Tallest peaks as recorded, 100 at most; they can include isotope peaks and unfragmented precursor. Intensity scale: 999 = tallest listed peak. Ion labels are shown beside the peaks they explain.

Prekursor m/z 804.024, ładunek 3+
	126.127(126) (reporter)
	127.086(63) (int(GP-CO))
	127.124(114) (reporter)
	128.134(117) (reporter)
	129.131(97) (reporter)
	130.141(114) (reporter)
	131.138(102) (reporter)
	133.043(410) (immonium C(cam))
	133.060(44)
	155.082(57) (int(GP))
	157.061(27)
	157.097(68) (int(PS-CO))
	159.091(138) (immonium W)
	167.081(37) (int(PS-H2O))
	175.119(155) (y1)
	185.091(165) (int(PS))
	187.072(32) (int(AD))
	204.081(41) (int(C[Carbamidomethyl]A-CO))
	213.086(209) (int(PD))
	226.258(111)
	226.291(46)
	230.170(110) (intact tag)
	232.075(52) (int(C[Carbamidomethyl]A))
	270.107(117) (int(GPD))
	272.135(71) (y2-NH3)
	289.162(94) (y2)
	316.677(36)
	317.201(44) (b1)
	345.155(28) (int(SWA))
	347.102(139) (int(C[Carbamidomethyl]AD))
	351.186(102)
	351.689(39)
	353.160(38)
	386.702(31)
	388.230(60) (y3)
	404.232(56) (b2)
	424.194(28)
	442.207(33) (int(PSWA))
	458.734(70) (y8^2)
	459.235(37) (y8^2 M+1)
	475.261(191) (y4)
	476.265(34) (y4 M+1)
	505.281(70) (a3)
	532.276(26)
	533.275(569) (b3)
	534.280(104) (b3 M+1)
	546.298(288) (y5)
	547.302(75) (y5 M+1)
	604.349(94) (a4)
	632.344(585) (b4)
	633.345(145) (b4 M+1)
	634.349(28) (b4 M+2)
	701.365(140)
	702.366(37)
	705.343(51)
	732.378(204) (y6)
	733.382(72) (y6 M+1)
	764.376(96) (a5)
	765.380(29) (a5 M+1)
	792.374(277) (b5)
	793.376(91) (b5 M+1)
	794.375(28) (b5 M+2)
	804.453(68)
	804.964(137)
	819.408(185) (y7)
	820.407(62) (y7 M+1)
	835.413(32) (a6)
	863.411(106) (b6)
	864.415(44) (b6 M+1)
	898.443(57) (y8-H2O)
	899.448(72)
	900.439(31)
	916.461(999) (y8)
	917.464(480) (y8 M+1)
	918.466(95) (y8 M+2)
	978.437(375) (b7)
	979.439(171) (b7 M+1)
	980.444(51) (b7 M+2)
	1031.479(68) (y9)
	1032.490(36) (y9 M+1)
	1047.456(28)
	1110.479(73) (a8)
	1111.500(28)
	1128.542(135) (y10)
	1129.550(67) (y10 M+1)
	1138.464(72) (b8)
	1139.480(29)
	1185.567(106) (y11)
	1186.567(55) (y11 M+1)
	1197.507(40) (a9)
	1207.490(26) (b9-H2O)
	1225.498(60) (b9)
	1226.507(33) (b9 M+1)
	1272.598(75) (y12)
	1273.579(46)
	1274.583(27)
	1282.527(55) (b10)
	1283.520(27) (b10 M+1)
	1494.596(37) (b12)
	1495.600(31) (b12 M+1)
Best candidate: [TMT6plex]-SSEVC[Carbamidomethyl]ADC[Carbamidomethyl]SGPDPSWASVNR
Certainty: 99%
Modifications: a TMT 6/10/11-plex tag on the N-terminus, carbamidomethylation on C5 and carbamidomethylation on C8; Chemical formula: C95[13C]4H153N28[15N]O37S2; Share of listed intensity explained: 89%; Cleavages seen: 19 of 19; Source protein: ARF GTPase-activating protein GIT2 (GIT2, Q14161); Position in protein: 7-26; Organism: Homo sapiens; Measured neutral mass: 2409.050 Da

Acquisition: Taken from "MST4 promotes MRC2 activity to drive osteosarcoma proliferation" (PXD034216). Organism: Homo sapiens. Experimental condition: strain: SaOS-2; material: osteosarcoma cells; tmt mix: MST4 overexpression and empty vector control, three replicates each. The proteins underwent trypsin digestion. Instrument: Orbitrap Fusion; fragmentation: HCD.